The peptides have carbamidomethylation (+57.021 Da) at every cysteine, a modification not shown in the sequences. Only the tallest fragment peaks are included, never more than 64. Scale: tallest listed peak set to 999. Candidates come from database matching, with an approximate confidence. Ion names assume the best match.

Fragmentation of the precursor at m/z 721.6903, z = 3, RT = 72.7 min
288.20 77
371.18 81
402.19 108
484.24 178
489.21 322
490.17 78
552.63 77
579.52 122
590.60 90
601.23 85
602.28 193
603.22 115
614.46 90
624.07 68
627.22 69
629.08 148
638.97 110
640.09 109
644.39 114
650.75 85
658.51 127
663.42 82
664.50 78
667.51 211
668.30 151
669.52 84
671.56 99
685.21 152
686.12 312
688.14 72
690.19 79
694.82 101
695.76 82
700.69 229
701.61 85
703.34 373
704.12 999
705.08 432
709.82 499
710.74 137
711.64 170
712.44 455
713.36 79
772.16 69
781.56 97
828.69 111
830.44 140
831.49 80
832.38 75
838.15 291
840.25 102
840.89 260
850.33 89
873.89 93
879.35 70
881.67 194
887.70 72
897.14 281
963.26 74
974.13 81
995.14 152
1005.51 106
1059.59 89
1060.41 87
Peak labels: 288.20 [y(2)] | 371.18 [b(4)] | 402.19 [y(3)] | 484.24 [b(5)] | 489.21 [y(4)] | 490.17 [y(4) iso1] | 552.63 [b(11)++] | 602.28 [y(5)] | 644.39 [y(11)++] | 667.51 [b(13)++] | 694.82 [y(12)++] | 781.56 [b(15)++] | 830.44 [y(7)] | 831.49 [y(7) iso1] | 838.15 [b(16)++] | 840.89 [y(15)++] | 881.67 [b(17)++] | 897.14 [y(16)++] | 995.14 [b(19)++] | 1005.51 [b(10)] | 1059.59 [y(9)]
Call: EAAVISM(+15.99)GTEVNDLDLSNIR
Certainty: high, 99%
Molecular formula: C89H151N25O35S; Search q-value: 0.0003

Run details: Digest: trypsin. Fragmented by CID. Fragment tolerance: 0.5 m/z.